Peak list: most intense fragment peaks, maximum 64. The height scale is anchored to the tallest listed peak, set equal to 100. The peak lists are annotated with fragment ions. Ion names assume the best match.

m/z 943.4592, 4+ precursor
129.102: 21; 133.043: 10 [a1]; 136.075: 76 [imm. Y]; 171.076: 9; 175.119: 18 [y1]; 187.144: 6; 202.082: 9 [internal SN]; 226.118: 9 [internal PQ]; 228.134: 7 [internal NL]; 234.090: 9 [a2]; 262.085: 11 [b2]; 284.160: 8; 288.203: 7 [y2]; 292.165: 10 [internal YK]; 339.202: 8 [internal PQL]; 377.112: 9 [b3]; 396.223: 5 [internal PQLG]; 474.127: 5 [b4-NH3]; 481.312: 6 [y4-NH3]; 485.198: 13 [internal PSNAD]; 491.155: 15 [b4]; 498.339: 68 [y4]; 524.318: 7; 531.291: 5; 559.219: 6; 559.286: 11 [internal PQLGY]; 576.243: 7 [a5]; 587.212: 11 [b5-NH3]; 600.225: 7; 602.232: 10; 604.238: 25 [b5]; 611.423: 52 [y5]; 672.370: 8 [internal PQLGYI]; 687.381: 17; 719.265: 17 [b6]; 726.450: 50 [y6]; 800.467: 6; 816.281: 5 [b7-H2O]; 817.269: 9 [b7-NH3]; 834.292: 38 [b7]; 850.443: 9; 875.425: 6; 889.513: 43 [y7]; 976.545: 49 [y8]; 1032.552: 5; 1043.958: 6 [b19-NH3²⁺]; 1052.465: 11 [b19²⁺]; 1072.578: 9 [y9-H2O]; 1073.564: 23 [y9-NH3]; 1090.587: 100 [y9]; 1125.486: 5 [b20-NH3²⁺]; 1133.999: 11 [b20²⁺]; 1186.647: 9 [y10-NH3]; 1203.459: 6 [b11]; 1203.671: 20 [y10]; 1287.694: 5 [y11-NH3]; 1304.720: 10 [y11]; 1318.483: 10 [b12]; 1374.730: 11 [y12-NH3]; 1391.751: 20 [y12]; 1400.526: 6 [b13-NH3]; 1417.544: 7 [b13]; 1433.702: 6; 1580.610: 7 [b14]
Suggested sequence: C[Carbamidomethyl]TDNLDDPSNADVYKPQLGYISTLNSYDLPILR (0.99)
Share of listed intensity explained: 88% | Residues the ladder does not order: C1-T2, P8-A11, K15-G19, P30-I31

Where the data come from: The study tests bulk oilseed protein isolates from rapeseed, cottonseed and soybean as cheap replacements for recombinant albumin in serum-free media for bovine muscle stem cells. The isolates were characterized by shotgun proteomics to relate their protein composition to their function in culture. Protein cleavage by trypsin. Precursors were fragmented using HCD; instrument: Orbitrap Exploris 480.